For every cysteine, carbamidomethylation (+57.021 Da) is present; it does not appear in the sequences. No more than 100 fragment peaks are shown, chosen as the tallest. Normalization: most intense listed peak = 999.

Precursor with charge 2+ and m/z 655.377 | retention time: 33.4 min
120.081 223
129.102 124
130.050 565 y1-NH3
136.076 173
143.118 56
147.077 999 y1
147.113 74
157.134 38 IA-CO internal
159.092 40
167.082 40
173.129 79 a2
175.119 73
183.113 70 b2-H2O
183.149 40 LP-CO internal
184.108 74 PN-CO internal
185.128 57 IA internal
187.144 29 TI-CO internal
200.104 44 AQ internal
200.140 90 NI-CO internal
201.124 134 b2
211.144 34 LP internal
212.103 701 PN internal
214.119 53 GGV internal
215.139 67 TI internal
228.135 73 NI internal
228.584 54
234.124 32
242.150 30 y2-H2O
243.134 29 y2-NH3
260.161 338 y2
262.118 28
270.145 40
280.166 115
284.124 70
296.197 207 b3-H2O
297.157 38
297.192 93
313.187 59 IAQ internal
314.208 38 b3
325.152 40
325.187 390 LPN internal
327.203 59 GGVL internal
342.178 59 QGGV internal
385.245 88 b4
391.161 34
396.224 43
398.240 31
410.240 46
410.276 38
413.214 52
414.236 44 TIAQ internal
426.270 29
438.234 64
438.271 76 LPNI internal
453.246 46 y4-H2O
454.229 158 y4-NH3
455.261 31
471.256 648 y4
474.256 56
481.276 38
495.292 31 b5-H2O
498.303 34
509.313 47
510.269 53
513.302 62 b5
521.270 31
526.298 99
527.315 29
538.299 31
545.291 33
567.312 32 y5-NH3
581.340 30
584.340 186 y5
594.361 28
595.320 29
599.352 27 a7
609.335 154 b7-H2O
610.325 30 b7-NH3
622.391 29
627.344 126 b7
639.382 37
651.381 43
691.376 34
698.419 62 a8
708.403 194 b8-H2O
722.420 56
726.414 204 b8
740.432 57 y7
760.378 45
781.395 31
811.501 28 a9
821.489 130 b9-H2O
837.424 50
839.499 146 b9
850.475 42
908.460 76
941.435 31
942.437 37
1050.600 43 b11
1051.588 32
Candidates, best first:
  VTIAQGGVLPNIQ [0.99]
PTMs: none
Molecular formula: C58H100N16O18
Calculated mass: 1308.7402 Da
Intensity explained: 72%
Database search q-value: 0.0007
Measured neutral mass: 1308.739 Da
Specificity: one end was not made by the enzyme
Order taken from the database: V1-T2, P10-N11

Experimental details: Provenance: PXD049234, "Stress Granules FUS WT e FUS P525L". The specimen is from Homo sapiens. Experimental condition: material: stress granule immunoprecipitate; genotype: FUS wild type; treatment: anti-GFP pull-down (GFP-G3BP1); stress: sodium arsenite 0.5 mM. The proteins underwent trypsin digestion. The measurements used Orbitrap Exploris 480 as the mass spectrometer and HCD for fragmentation.